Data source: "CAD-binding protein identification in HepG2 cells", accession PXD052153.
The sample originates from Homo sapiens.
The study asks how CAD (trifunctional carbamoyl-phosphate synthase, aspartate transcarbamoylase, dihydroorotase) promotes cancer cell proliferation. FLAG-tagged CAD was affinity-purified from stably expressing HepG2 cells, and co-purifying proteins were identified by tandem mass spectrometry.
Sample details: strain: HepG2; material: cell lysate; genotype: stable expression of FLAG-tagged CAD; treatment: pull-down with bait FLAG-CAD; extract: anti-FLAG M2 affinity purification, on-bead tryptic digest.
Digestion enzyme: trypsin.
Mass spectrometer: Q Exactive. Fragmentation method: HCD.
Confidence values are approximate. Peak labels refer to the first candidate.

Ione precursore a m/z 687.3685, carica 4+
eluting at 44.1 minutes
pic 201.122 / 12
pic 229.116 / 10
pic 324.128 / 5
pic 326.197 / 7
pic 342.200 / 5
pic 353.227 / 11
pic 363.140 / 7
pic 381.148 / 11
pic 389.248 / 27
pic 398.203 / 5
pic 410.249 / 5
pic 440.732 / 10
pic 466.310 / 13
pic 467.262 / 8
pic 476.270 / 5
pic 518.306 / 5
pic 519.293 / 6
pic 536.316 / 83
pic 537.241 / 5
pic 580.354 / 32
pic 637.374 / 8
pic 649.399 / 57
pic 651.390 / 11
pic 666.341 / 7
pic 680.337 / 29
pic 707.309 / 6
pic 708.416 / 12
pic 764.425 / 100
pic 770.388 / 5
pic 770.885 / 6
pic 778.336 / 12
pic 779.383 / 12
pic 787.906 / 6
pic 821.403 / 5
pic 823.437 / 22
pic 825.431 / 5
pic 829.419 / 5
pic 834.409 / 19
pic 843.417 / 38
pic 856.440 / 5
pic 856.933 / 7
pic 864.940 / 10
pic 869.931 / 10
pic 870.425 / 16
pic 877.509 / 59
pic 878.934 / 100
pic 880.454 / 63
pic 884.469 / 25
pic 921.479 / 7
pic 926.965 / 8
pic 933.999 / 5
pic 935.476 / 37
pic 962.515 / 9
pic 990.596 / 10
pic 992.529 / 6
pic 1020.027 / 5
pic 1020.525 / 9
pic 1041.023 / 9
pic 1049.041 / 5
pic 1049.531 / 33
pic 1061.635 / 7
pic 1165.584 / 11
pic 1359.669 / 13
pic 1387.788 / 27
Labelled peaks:
389.248 y_3+
536.316 y_4+
649.399 y_5+
764.425 y_6+
877.509 y_7+
990.596 y_8+
1061.635 y_9+
1387.788 y_12+
884.469 y_15++
933.999 y_16++
962.515 y_17++
1020.027 y_18++
353.227 b_3+
466.310 b_4+
580.354 b_5+
651.390 b_6+
326.197 b_6++
708.416 b_7+
823.437 b_8+
880.454 b_9+
440.732 b_9++
1165.584 b_12+
1359.669 b_13+
680.337 b_13++
779.383 b_15++
843.417 b_16++
878.934 b_17++
935.476 b_18++
1049.531 b_20++
518.306 y_4-H2O+
519.293 y_4-NH3+
770.388 b_15-H2O++
834.409 b_16-H2O++
869.931 b_17-H2O++
870.425 b_17-NH3++
926.965 b_18-NH3++
1041.023 b_20-NH3++
201.122 internal LD-CO
229.116 internal LD
324.128 internal EH[+57.0215]
342.200 internal LLD
363.140 internal GEH[+57.0215]-H2O
381.148 internal GEH[+57.0215]
398.203 internal PTQA
770.885 b_15-H2O++ isotope
1020.525 y_18++ isotope
Proposed peptide: RPVINAGDGVGEH[+57.0215]PTQALLDIFTIR 85%
Modified residues: carbamidomethylation on H13
Monoisotopic mass: 2745.4562 Da
Precursor mass error: -4.1 ppm
Matched intensity: 90%
Backbone bonds with an ion: 18 of 24
Taxon: Homo sapiens
Order taken from the database: R1-V3, G11-E12, P14-T15, T23-R25